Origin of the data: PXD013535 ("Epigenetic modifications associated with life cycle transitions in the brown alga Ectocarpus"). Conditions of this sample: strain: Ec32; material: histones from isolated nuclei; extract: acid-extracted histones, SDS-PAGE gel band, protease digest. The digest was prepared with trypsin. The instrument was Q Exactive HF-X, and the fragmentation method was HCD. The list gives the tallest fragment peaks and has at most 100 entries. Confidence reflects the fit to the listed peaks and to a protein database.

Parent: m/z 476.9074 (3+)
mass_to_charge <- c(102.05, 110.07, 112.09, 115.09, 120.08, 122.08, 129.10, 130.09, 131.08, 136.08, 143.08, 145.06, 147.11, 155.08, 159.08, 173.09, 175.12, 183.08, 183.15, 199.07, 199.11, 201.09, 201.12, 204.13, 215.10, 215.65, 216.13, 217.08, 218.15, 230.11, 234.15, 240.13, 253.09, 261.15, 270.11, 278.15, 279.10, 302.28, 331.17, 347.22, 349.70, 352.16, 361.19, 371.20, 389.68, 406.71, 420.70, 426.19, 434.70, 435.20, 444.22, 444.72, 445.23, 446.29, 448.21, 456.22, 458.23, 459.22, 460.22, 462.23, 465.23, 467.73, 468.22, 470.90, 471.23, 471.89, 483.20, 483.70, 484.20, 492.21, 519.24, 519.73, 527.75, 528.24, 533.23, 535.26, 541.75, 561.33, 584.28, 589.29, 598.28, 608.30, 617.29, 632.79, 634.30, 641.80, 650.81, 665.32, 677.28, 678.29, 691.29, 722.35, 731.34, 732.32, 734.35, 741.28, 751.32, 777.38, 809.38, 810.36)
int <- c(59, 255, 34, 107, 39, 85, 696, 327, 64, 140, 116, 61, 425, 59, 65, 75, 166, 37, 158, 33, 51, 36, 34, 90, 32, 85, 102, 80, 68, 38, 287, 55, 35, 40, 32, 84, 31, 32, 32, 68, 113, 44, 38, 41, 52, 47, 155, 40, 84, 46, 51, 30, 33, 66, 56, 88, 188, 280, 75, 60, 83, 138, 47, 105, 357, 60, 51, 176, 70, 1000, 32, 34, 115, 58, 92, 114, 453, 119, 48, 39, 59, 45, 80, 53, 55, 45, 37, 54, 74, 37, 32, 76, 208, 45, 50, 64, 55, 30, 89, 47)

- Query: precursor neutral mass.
  Evaluating 3 × (m/z − 1.00728) gives 1427.700 Da.

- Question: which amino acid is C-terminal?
  It is lysine (K).

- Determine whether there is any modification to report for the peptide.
  No, none to report.

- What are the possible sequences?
    TTREENHDVISK	99%

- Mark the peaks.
  immonium E = 102.05, immonium H = 110.07, immonium R-17 = 112.09, y1-18 = 129.10, y1-17 = 130.09, y1 = 147.11, int(IS) = 201.12, int(DV) = 215.10, y2-18 = 216.13, y2 = 234.15, y3 = 347.22, y6^2 = 349.70, int(HDV) = 352.16, y7^2 = 406.71, b7-17^2 = 426.19, b7^2 = 434.70, y4 = 446.29, y8-18^2 = 462.23, p-18^3 = 470.90, y8^2 = 471.23, b8-18^2 = 483.20, b8-17^2 = 483.70, b8^2 = 492.21, b9-17^2 = 533.23, b9^2 = 541.75, y5 = 561.33, b10-18^2 = 589.29, b5 = 617.29, b11-18^2 = 632.79, b11^2 = 641.80, b6 = 731.34